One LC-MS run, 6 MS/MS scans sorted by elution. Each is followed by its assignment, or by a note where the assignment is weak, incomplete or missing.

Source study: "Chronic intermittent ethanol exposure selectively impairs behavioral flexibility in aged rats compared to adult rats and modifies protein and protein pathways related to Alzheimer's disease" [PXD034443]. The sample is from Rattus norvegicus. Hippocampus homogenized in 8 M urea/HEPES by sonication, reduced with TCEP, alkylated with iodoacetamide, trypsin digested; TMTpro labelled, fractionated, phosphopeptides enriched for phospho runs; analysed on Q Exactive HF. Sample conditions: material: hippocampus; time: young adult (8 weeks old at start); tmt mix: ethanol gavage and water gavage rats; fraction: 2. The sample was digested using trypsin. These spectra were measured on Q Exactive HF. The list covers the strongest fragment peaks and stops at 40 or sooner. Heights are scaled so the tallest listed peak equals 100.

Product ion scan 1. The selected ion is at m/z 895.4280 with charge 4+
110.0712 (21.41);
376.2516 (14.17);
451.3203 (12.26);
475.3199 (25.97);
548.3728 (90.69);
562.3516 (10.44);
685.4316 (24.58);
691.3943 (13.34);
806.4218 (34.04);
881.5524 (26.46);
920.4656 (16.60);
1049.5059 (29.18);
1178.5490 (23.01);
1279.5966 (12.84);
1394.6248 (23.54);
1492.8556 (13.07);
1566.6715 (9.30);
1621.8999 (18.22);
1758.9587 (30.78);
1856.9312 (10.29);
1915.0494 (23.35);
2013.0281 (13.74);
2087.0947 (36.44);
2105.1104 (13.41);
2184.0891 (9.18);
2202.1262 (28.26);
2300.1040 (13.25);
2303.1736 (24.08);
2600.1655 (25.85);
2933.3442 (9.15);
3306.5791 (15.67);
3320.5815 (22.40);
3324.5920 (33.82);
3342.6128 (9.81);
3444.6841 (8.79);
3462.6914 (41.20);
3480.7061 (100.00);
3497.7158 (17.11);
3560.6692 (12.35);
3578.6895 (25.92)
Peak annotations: immonium H (110.07), b1 (376.25), y1 (451.32), b2 (475.32), y2 (548.37), b3 (562.35), y3 (685.43), b4 (691.39), b5 (806.42), y5 (881.55), b6 (920.47), b7 (1049.51), b8 (1178.55), b9 (1279.60), y11-H3PO4 (1492.86), y12-H3PO4 (1621.90), y13-H3PO4 (1758.96), y13 (1856.93), y15-H3PO4 (1915.05), y15 (2013.03), y17-H3PO4 (2087.09)
Suggested sequence: [TMTpro]-AVSEDNEETNGDGVHEITGRDS[Phospho]PVHPK[TMTpro] with an M+1 precursor
Probability: 75%
Runners-up: [TMTpro]-AVSEDNEETNGDGVHEIT[Phospho]GRDSPVHPK[TMTpro] with an M+1 precursor (15%)
The peaks do not settle the modification site.

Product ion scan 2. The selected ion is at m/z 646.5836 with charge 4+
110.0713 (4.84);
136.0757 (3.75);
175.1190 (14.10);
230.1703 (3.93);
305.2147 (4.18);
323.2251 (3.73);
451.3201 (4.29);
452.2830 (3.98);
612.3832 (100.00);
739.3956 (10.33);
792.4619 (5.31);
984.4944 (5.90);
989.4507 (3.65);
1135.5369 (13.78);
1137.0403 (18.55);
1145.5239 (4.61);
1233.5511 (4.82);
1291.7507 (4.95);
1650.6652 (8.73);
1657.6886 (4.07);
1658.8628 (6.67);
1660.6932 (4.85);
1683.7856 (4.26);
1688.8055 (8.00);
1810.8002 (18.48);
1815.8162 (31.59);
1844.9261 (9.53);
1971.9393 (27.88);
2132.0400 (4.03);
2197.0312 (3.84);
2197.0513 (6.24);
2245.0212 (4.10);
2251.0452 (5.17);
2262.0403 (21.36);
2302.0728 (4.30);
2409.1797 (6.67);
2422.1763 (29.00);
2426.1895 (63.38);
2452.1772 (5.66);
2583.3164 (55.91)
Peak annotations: immonium Y (136.08), y1 (175.12), whole tag (305.21), b1 (452.28), y5 (612.38), b4 (739.40), y8-NH3 (989.45), y11 (1658.86), y13 (1844.93), b12 (1971.94), y16 (2132.04), b14 (2197.05), precursor (2583.32)
Suggested sequence: [TMTpro]-FATDGEGYK[TMTpro]PC[Carbamidomethyl]DPQVIR with a sodium ion in place of a proton (+21.982 Da) (unlocalised)
Probability: 40%

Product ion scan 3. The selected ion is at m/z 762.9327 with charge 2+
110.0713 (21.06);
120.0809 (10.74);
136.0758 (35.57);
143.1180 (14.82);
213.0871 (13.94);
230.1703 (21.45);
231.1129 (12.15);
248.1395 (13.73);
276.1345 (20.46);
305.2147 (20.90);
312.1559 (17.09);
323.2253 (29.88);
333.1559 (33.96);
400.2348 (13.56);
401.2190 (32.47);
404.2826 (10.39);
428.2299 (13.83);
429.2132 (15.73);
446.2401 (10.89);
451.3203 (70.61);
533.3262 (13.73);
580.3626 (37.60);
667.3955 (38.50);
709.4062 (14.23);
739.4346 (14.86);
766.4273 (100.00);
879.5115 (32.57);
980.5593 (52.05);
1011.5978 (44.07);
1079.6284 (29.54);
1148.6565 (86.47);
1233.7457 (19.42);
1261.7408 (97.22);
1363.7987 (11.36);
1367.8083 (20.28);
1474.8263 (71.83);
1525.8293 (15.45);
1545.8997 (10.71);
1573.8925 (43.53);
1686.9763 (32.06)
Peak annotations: immonium F (120.08), a2 (248.14), b2 (276.13), whole tag (305.21), b3 (333.16), b4-H2O (428.23), b4-NH3 (429.21), b4 (446.24), y1 (451.32), y2 (580.36), y3 (709.41), y4 (766.43), y5 (879.51), y6 (980.56), y7 (1079.63)
Suggested sequence: QFGIVTIGEEK[TMTpro]
Probability: 99%

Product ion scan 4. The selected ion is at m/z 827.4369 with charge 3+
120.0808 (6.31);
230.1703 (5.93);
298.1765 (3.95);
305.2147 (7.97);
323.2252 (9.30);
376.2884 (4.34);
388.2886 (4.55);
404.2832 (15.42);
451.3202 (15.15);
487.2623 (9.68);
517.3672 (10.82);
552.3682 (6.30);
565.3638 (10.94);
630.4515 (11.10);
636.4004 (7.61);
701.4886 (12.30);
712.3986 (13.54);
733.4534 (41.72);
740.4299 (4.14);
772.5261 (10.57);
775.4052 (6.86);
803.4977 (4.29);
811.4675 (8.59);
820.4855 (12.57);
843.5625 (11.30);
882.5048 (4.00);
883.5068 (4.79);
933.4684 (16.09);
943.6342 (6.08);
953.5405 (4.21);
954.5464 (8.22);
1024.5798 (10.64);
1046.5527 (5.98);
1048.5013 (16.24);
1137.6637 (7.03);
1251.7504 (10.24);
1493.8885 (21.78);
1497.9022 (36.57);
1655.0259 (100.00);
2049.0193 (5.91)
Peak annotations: immonium F (120.08), b3 (298.18), whole tag (305.21), y1 (451.32), y2 (565.36), y3 (636.40), y4 (733.45), y5 (820.49), b10 (933.47), b11 (1046.55)
Suggested sequence: SPLSATSAFAIATAGANESPANK[TMTpro]
Probability: 90%

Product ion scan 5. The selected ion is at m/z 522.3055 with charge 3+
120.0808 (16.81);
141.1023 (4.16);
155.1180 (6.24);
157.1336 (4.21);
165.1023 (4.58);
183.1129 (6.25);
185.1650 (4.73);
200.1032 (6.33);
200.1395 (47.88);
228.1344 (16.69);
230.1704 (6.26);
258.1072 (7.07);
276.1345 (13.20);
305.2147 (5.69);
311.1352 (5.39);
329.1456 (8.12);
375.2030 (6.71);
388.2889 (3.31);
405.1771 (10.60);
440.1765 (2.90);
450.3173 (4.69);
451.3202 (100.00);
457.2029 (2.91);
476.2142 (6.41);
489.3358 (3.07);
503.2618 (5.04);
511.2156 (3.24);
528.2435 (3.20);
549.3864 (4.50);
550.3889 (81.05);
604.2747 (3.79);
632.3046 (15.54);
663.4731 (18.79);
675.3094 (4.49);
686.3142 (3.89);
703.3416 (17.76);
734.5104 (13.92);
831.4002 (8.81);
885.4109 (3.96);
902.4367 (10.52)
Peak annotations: immonium F (120.08), internal AQ (200.10), a2 (200.14), b2 (228.13), internal QE (258.11), internal FQ (276.13), whole tag (305.21), internal QEA-H2O (311.14), internal QEA (329.15), b3 (375.20), internal FQE (405.18), y1 (451.32), internal QEAQ (457.20), internal FQEA (476.21), b4 (503.26), y2 (550.39), b5 (632.30), y3 (663.47), b6-NH3 (686.31), b6 (703.34), y4 (734.51), b7 (831.40), b8-NH3 (885.41), b8 (902.44)
Suggested sequence: NIFQEAQALVK[TMTpro]
Probability: 99%

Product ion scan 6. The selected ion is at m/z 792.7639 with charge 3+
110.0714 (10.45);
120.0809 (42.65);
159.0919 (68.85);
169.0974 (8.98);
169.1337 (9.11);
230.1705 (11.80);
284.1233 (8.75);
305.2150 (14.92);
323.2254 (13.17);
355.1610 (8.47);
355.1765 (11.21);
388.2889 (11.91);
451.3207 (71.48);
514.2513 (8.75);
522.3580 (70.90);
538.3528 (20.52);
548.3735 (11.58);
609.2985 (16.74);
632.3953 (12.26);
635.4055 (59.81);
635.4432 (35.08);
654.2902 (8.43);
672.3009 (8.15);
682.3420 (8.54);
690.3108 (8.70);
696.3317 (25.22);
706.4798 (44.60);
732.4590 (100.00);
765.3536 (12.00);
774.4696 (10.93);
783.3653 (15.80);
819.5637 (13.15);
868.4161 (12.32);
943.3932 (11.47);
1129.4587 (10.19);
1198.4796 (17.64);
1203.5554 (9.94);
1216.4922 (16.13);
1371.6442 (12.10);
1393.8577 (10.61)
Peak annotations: immonium F (120.08), immonium W (159.09), internal AP (169.10), internal PDA (284.12), whole tag (305.22), internal PDAA (355.16), internal PAW (355.18), y1 (451.32), internal PVSTE (514.25), y2 (522.36), y3 (635.44), b7-H2O (672.30), b7 (690.31), y4 (706.48), y5 (819.56), b9-H2O (868.42), b12 (1203.56), b14 (1371.64)
Suggested sequence: FSTPDAAPVSTEPAWLALAK[TMTpro]
Probability: 90%